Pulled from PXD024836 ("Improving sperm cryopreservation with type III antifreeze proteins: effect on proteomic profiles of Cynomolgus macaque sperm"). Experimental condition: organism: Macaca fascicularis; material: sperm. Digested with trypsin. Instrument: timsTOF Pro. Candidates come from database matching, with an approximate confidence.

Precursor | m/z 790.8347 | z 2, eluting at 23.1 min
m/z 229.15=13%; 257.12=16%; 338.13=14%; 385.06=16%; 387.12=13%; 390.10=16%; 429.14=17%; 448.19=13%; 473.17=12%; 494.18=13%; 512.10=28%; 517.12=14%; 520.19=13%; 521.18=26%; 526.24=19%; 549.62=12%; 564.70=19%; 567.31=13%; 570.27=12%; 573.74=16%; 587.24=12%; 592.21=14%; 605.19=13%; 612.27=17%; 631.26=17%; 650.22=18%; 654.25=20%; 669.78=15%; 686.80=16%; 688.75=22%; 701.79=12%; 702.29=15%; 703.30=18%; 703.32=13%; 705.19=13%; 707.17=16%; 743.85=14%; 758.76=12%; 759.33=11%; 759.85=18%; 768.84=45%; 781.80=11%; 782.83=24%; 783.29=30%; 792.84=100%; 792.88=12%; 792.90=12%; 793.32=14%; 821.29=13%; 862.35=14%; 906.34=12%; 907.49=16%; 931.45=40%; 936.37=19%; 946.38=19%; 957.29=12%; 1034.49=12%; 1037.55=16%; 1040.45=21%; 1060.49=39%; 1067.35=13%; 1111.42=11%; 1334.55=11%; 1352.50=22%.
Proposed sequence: C[+57.0215]C[+57.0215]SLETKPEC[+57.0215]SPL - possible, 45%
Neutral mass: 1579.655 Da
Peaks accounted for:
931.45	y8
1060.49	y9
521.18	b4
1352.50	b11
650.22	b5
229.15	y2
587.24	y5-18